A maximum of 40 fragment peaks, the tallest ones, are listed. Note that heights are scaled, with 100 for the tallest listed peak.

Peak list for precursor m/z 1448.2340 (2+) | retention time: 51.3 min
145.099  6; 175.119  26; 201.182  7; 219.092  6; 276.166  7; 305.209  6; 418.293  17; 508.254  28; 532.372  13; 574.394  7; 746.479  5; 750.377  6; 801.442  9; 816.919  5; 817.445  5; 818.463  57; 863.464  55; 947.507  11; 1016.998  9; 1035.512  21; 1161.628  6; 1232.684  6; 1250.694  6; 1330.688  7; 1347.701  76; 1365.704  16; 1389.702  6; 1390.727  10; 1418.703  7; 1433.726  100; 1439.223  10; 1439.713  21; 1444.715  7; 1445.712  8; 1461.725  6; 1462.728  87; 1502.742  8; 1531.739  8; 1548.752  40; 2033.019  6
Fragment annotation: 175.119: y1 +R, 276.166: y2 +T, 508.254: y4 +MT, 750.377: y6 +IE, 863.464: y7 +I, 1035.512: y9 +GD, 1433.726: y13, 1548.752: y14 +N[Deamidated], 418.293: b1 +[iTRAQ8plex]-L, 574.394: b2 +R, 818.463: b4 +ED, 947.507: b5 +E, 1161.628: b7 +TI, 1232.684: b8 +A, 1347.701: b9 +D, 1462.728: b10 +N[Deamidated], 816.919: b12++ +GI, 1016.998: b16++, 1531.739: y14-NH3, 801.442: b4-NH3, 1444.715: b10-H2O, 1445.712: b10-NH3, 1439.223: prec-H2O++, 1439.713: prec-NH3++, 305.209: intact tag
Interpretation: [iTRAQ8plex]-LREDETIADN[Deamidated]GIVEGDIIEMTTR (confidence 99%)
Elemental formula: C114[13C]7H203N32[15N]O46S | Calculated mass: 2894.4486 Da | Precursor error: +1.7 ppm | Explained intensity: 85% | Observed mass: 2894.453 Da

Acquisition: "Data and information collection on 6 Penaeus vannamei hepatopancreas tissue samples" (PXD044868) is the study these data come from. The biological material was derived from Penaeus vannamei. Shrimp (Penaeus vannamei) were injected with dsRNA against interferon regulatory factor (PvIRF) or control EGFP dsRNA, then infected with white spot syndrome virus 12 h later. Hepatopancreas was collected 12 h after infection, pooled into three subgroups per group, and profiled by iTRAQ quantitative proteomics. The sample: material: hepatopancreas; treatment: white spot syndrome virus infection; time: 12 h post infection. Peptides were generated by digestion with trypsin. Instrument used: Q Exactive HF.